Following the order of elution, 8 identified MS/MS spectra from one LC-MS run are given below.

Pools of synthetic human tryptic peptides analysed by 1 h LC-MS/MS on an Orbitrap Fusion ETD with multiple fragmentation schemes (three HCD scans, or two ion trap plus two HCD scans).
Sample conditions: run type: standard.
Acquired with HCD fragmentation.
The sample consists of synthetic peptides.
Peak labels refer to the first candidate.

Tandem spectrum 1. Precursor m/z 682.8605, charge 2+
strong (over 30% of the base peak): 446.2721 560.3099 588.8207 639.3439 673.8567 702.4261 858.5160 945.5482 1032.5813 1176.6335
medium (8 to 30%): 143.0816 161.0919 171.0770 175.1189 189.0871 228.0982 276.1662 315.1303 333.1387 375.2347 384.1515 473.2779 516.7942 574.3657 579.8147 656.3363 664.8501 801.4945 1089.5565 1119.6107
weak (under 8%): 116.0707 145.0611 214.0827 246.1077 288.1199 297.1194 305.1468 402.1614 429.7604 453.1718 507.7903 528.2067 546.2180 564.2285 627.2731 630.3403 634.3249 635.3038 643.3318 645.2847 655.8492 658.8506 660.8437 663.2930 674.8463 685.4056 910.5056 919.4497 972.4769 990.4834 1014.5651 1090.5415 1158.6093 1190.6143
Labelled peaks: y1 +R = 175.1189; y2 +T = 276.1662; y3 +V = 375.2347; y4 +A = 446.2721; y5 +K = 574.3657; y6 +Q = 702.4261; y7 +V = 801.4945; y8 +G = 858.5160; y8 2+ = 429.7604; y9 +S = 945.5482; y9 2+ = 473.2779; y10 +S = 1032.5813; y10 2+ = 516.7942; y11 +S = 1119.6107; y11 2+ = 560.3099; y12 +G = 1176.6335; y12 2+ = 588.8207; y13 2+ +T = 639.3439; b2 +ST = 189.0871; b3 +G = 246.1077; b4 +S = 333.1387; b7 +SSG = 564.2285; b8 +V = 663.2930; b10 +QK = 919.4497; b11 +A = 990.4834; b12 +V = 1089.5565; y6-NH3 = 685.4056; y10-H2O = 1014.5651; y10-H2O 2+ = 507.7903; y12-H2O 2+ = 579.8147; y13-H2O 2+ = 630.3403; b2-H2O = 171.0770; b3-H2O = 228.0982; b4-H2O = 315.1303; b5-H2O = 402.1614; b7-H2O = 546.2180; b8-H2O = 645.2847; b11-H2O = 972.4769; a2 = 161.0919; a4 = 305.1468; a8 = 635.3038; parent-H2O 2+ = 673.8567; internal GS = 145.0611
Leading candidate: STGSSSGVQKAVTR
Assignment confidence: 0.99
Chemical formula: C54H97N19O22; Explained intensity: 87%

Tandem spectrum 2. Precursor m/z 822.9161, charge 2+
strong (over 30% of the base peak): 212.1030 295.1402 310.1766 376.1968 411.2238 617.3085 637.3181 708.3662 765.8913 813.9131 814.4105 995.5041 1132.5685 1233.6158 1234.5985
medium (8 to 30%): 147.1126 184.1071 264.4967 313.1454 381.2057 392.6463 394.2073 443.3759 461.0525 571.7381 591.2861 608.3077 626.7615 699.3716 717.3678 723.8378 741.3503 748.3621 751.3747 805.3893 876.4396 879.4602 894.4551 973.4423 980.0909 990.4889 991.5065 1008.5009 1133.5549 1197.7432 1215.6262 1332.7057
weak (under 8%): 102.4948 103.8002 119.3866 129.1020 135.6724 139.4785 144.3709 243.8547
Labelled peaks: y1 +K = 147.1126; y2 +Y = 310.1766; y3 +T = 411.2238; y5 +PE = 637.3181; y7 +KE = 894.4551; y8 +T = 995.5041; y9 +H = 1132.5685; y10 +T = 1233.6158; y10 2+ = 617.3085; y12 2+ +TV = 717.3678; y13 2+ +P = 765.8913; b2 +NP = 212.1030; b3 +T = 313.1454; b7 = 751.3747; b8 +K = 879.4602; b9 +E = 1008.5009; b11 +PE = 1234.5985; y1-H2O = 129.1020; y7-H2O = 876.4396; y10-H2O 2+ = 608.3077; y12-H2O 2+ = 708.3662; b3-H2O = 295.1402; b4-H2O = 394.2073; b9-H2O = 990.4889; b13-NH3 2+ = 741.3503; a2 = 184.1071; parent-H2O 2+ = 813.9131; parent-NH3 2+ = 814.4105
Leading candidate: NPTVTHTKEPETYK
Assignment confidence: 0.99
Chemical formula: C72H113N19O25; Explained intensity: 73%

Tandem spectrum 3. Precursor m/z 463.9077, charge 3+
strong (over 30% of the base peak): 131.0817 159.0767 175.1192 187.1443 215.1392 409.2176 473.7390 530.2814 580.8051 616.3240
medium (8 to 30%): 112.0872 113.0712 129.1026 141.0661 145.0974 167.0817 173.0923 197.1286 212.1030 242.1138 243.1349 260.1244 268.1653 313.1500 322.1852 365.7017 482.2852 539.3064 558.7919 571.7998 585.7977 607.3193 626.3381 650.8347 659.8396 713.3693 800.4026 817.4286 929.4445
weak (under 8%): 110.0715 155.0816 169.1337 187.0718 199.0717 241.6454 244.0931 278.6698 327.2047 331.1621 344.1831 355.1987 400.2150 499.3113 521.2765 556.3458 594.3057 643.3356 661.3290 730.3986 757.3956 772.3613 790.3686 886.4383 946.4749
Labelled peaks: y1 +R = 175.1192; y4 +PAR = 499.3113; y5 2+ +G = 278.6698; y6 2+ +S = 322.1852; y7 +S = 730.3986; y7 2+ = 365.7017; y8 +S = 817.4286; y8 2+ = 409.2176; y9 +E = 946.4749; y9 2+ = 473.7390; y10 2+ +L = 530.2814; y11 2+ +T = 580.8051; y12 2+ +A = 616.3240; y13 2+ +S = 659.8396; b2 +AS = 159.0767; b4 +AT = 331.1621; y4-NH3 = 482.2852; y4-NH3 2+ = 241.6454; y5-NH3 = 539.3064; y6-NH3 = 626.3381; y7-NH3 = 713.3693; y8-NH3 = 800.4026; y8-H2O 2+ = 400.2150; y9-NH3 = 929.4445; y10-H2O 2+ = 521.2765; y11-H2O 2+ = 571.7998; y12-H2O 2+ = 607.3193; y13-H2O 2+ = 650.8347; b2-H2O = 141.0661; b3-H2O = 212.1030; b4-H2O = 313.1500; a2 = 131.0817; internal AT-CO = 145.0974; internal GP = 155.0816; internal AT = 173.0923; internal TL-CO = 187.1443; internal TL-H2O = 197.1286; internal TL = 215.1392; internal SGP = 242.1138; internal LE = 243.1349; internal SAT = 260.1244; internal TLE = 344.1831; immonium R-NH3 = 112.0872
Leading candidate: ASATLESSSGPARR
Assignment confidence: 0.99
Chemical formula: C55H96N20O22; Explained intensity: 88%

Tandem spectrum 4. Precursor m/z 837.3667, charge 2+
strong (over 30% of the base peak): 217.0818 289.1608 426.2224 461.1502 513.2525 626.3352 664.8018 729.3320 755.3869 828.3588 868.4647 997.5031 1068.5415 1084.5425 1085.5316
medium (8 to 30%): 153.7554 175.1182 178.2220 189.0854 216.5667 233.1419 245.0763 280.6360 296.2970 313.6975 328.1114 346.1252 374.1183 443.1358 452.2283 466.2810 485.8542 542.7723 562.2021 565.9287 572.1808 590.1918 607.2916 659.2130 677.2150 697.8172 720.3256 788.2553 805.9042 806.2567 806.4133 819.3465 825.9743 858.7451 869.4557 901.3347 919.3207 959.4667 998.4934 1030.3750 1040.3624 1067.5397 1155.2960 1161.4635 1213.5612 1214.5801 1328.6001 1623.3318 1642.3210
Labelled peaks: y1 +R = 175.1182; y2 +N = 289.1608; y3 +H = 426.2224; y4 +S = 513.2525; y5 +L = 626.3352; y6 +E = 755.3869; y7 +L = 868.4647; y8 +E = 997.5031; y9 +S = 1084.5425; y9 2+ = 542.7723; y10 +E = 1213.5612; y10 2+ = 607.2916; y11 +D = 1328.6001; y11 2+ = 664.8018; y12 2+ +E = 729.3320; b2 +SE = 217.0818; b3 +E = 346.1252; b4 +D = 461.1502; b5 +E = 590.1918; b6 +S = 677.2150; b7 +E = 806.2567; b10 +LEL = 1161.4635; y12-H2O 2+ = 720.3256; b3-H2O = 328.1114; b4-H2O = 443.1358; b5-H2O = 572.1808; b6-H2O = 659.2130; b7-H2O = 788.2553; b8-H2O = 901.3347; b9-H2O = 1030.3750; a2 = 189.0854; parent-H2O 2+ = 828.3588; internal ED = 245.0763; internal EED = 374.1183
Leading candidate: SEEDESELELSHNR
Assignment confidence: 0.99
Chemical formula: C66H104N20O31; Explained intensity: 73%

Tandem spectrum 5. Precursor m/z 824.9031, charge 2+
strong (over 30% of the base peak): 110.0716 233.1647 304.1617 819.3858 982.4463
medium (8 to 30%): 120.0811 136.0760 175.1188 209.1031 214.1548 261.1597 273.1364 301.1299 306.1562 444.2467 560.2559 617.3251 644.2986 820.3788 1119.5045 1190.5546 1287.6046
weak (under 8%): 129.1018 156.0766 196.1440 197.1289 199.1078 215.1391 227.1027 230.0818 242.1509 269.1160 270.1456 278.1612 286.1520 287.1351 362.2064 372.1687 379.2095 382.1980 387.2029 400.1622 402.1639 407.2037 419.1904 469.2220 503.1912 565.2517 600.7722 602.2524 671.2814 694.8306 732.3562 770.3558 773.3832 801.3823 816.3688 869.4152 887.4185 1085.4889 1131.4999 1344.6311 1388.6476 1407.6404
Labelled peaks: y1 +R = 175.1188; y2 +E = 304.1617; y3 +D = 419.1904; y5 +VV = 617.3251; y6 +D = 732.3562; y7 +S = 819.3858; y8 +Y = 982.4463; y9 +H = 1119.5045; y9 2+ = 560.2559; y10 +A = 1190.5546; y11 +P = 1287.6046; y11 2+ = 644.2986; y12 +T = 1388.6476; y12 2+ = 694.8306; b2 +FI = 261.1597; b3 +T = 362.2064; y2-H2O = 286.1520; y2-NH3 = 287.1351; y3-NH3 = 402.1639; y7-H2O = 801.3823; a2 = 233.1647; internal IT-H2O = 197.1289; internal TP = 199.1078; internal AH = 209.1031; internal IT = 215.1391; internal TPA = 270.1456; internal HY-CO = 273.1364; internal HY = 301.1299; internal PAH = 306.1562; internal AHY = 372.1687; internal TPAH = 407.2037; internal PAHY = 469.2220; internal HYSD = 503.1912; internal PAHYSD = 671.2814; immonium H = 110.0716; immonium F = 120.0811; immonium Y = 136.0760
Leading candidate: FITPAHYSDVVDER
Assignment confidence: 0.99
Chemical formula: C74H109N19O24; Explained intensity: 82%

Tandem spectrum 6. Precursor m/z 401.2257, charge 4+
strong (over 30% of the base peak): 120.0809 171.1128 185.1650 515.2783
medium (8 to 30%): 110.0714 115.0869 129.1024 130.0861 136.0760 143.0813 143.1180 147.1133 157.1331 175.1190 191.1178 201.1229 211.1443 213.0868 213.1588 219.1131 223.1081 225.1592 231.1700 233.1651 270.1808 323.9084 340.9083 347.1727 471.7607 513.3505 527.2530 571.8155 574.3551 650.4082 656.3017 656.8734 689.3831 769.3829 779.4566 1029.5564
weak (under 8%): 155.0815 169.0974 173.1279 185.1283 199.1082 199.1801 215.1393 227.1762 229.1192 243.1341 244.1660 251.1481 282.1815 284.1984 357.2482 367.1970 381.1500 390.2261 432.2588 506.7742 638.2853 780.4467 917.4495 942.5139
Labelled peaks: y1 +K = 147.1133; y3 +PL = 357.2482; y4 +R = 513.3505; y5 +H = 650.4082; y6 +E = 779.4566; y6 2+ = 390.2261; y7 +Y = 942.5139; y7 2+ = 471.7607; y8 +S = 1029.5564; y8 2+ = 515.2783; y9 2+ +L = 571.8155; y11 2+ +GI = 656.8734; b2 +AA = 143.0813; b4 +FG = 347.1727; y1-H2O = 129.1024; y1-NH3 = 130.0861; a2 = 115.0869; internal GIL = 284.1984; immonium H = 110.0714; immonium F = 120.0809; immonium Y = 136.0760
Leading candidate: AAFGILSYEHRPLK
Assignment confidence: 0.99
Chemical formula: C75H116N20O19; Explained intensity: 40%

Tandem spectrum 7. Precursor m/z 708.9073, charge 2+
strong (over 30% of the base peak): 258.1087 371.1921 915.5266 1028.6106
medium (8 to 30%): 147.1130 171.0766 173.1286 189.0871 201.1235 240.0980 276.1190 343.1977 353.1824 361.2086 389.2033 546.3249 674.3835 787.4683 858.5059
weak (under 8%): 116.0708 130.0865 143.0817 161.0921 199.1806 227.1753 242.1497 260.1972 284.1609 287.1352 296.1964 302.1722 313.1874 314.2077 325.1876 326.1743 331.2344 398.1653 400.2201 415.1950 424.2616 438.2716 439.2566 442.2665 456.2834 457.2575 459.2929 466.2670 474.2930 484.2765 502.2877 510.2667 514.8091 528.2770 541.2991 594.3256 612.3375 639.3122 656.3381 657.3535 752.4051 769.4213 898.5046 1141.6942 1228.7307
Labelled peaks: y1 +K = 147.1130; y2 +I = 260.1972; y3 +A = 331.2344; y4 +Q = 459.2929; y5 +S = 546.3249; y6 +Q = 674.3835; y7 +L = 787.4683; y8 +A = 858.5059; y9 +G = 915.5266; y10 +L = 1028.6106; y10 2+ = 514.8091; y11 +L = 1141.6942; y12 +S = 1228.7307; b2 +ST = 189.0871; b3 +S = 276.1190; b4 +L = 389.2033; b5 +L = 502.2877; y1-NH3 = 130.0865; y3-NH3 = 314.2077; y4-NH3 = 442.2665; y6-NH3 = 657.3535; y9-NH3 = 898.5046; b2-H2O = 171.0766; b3-H2O = 258.1087; b4-H2O = 371.1921; b5-H2O = 484.2765; b6-H2O = 541.2991; b7-H2O = 612.3375; a2 = 161.0921; a4 = 361.2086; a5 = 474.2930; internal SL-CO = 173.1286; internal LL-CO = 199.1806; internal SL = 201.1235; internal LL = 227.1753; internal LQ = 242.1497; internal TSL-H2O = 284.1609; internal SQA = 287.1352; internal TSL = 302.1722; internal ALQ = 313.1874; internal ALQS = 400.2201; internal QSQA = 415.1950
Leading candidate: STSLLGALQSQAIK
Assignment confidence: 0.99
Chemical formula: C61H109N17O21; Explained intensity: 82%

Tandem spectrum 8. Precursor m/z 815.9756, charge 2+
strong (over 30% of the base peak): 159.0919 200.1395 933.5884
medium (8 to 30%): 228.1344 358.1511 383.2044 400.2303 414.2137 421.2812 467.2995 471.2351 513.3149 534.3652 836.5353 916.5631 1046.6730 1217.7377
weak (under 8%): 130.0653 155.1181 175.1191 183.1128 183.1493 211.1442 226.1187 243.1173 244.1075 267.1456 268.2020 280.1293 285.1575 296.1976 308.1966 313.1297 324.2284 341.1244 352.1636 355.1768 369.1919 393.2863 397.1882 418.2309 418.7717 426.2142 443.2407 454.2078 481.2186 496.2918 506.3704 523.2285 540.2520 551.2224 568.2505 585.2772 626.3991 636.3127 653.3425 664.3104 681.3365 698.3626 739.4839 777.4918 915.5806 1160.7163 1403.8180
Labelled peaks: y1 +R = 175.1191; y3 +PQ = 400.2303; y4 +L = 513.3149; y5 +L = 626.3991; y6 +L = 739.4839; y7 +P = 836.5353; y7 2+ = 418.7717; y8 +P = 933.5884; y8 2+ = 467.2995; y9 +L = 1046.6730; y10 +N = 1160.7163; y11 +G = 1217.7377; y12 +W = 1403.8180; b2 +NL = 228.1344; b3 +W = 414.2137; b4 +G = 471.2351; b5 +N = 585.2772; b6 +L = 698.3626; y3-NH3 = 383.2044; y4-NH3 = 496.2918; y8-NH3 = 916.5631; b3-NH3 = 397.1882; b4-NH3 = 454.2078; b5-NH3 = 568.2505; b6-NH3 = 681.3365; a2 = 200.1395; a4 = 443.2407; internal LP-CO = 183.1493; internal LP = 211.1442; internal PQ = 226.1187; internal WG = 244.1075; internal GNL = 285.1575; internal LPP = 308.1966; internal PLL = 324.2284; internal WGN = 358.1511; internal LPPL = 421.2812; internal PPLLL = 534.3652; immonium W = 159.0919
Leading candidate: NLWGNLPPLLLPQR
Assignment confidence: 0.99
Chemical formula: C77H123N21O18; Explained intensity: 84%